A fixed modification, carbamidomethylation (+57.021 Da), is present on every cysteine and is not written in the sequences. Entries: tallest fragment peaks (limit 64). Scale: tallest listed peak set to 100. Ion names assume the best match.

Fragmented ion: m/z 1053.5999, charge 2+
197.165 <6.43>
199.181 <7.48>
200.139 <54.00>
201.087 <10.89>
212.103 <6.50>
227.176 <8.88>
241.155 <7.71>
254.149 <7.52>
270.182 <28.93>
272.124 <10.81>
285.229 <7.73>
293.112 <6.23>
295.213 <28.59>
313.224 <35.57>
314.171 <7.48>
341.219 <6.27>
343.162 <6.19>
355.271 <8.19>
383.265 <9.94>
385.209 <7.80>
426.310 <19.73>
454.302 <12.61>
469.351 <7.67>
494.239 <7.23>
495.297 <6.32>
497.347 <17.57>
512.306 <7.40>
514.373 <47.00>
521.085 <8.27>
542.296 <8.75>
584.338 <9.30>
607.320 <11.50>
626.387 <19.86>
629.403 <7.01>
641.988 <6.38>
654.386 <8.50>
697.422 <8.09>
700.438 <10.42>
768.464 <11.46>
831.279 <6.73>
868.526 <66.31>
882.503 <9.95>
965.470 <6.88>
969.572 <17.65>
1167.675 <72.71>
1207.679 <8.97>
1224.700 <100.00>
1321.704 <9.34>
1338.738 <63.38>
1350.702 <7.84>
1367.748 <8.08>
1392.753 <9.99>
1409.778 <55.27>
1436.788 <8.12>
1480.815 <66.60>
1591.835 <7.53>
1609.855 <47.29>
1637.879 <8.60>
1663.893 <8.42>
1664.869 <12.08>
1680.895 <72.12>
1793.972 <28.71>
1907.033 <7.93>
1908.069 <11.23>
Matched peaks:
y4	514.373
y5	629.403
y6	700.438
y8	868.526
y9	969.572
y11	1167.675
y11^2	584.338
y12	1224.700
y13	1338.738
y14	1409.778
y15	1480.815
y16	1609.855
y17	1680.895
y18	1793.972
b2	200.139
b3	313.224
b4	426.310
b5	497.347
b6	626.387
b7	697.422
b8	768.464
b9	882.503
y2-H2O	227.176
y12-NH3	1207.679
y13-NH3	1321.704
y14-NH3	1392.753
y16-H2O	1591.835
b3-H2O	295.213
a3	285.229
a5	469.351
int AE	201.087
int AEA	272.124
int IAE	314.171
int AEAA	343.162
int KII	355.271
int IAEA	385.209
Proposed sequence: AKIIAEAANGPTTPAADRILL
Estimated confidence: 99%
Mods: none; Theoretical neutral mass: 2105.1845 Da; Backbone bonds with an ion: 14 of 20; Organism: Caenorhabditis elegans; Precursor neutral mass: 2105.185 Da; Residues whose order the peaks leave open: A1-K2, P11-T12, P14-A15, R18-L21

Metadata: The biological source of the sample is Caenorhabditis elegans. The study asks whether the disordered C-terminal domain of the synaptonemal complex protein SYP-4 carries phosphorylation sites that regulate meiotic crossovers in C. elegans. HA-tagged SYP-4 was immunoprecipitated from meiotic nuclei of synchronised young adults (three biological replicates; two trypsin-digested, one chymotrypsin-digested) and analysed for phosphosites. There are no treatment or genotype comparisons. Protein cleavage by chymotrypsin.